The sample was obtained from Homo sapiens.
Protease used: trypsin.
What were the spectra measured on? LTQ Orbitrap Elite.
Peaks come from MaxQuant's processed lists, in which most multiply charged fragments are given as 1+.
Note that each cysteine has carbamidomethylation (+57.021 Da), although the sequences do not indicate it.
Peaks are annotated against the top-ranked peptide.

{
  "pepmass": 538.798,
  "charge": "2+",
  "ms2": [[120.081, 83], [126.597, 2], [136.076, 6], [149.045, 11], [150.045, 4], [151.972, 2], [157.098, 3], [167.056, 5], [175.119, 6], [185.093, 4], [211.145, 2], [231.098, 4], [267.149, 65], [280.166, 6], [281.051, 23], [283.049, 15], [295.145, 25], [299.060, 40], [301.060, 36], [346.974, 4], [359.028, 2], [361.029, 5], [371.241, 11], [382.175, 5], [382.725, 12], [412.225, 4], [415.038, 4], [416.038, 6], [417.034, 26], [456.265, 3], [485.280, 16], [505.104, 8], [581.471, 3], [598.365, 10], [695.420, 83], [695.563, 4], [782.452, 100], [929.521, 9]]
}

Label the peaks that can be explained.
175.119 y1
371.241 y3
485.280 y4
598.365 y5
695.420 y6
782.452 y7
929.521 y8
295.145 b2
382.175 b3
382.725 y7-18(2+)
456.265 y8-18(2+)
267.149 a2
157.098 SP-28 internal
185.093 SP internal
211.145 PL internal
120.081 imm. F

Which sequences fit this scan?
FFSPLNPVR (prob. 0.99)

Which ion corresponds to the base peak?
The ion observed at m/z 782.452 is y7. It represents the last 7 residues (SPLNPVR), charge 1+.

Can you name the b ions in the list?
b2 and b3.

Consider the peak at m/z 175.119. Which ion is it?
mz=175.119; ion=y1; description=the last residue (R), charge 1+

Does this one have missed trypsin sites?
No.